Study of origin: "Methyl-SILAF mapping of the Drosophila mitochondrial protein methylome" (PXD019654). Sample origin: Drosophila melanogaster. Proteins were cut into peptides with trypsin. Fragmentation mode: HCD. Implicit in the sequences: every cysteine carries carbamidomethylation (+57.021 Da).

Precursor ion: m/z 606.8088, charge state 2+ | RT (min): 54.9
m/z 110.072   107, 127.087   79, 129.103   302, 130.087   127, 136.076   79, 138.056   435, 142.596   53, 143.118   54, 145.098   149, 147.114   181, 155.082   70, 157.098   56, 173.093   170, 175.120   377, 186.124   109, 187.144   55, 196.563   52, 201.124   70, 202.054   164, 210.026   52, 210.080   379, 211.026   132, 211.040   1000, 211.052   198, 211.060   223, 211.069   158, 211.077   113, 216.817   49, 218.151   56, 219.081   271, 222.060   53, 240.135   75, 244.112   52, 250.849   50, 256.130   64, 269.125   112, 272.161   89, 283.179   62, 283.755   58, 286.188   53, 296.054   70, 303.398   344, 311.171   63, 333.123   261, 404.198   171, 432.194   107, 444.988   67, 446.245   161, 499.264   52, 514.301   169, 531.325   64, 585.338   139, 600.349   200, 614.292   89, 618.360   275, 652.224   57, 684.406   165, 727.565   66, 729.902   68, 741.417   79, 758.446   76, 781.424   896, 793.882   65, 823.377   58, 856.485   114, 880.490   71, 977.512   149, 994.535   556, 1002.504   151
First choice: AM(ox)NVYSEVKR - 99%
Modified residues: oxidation on M2
Precursor mass error: +5.1 ppm
Share of listed intensity explained: 36%
Bonds covered: 6 of 9
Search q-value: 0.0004
Observed mass: 1211.603 Da
Interpreted peaks: 136.076 is immonium Y, 155.082 is b2-CH4SO, 175.120 is y1, 219.081 is b2, 269.125 is b3-CH4SO, 286.188 is y2-NH3, 333.123 is b3, 404.198 is a4, 432.194 is b4, 514.301 is y4-NH3, 531.325 is y4, 600.349 is y5-H2O, 618.360 is y5, 781.424 is y6, 880.490 is y7, 977.512 is y8-NH3, 994.535 is y8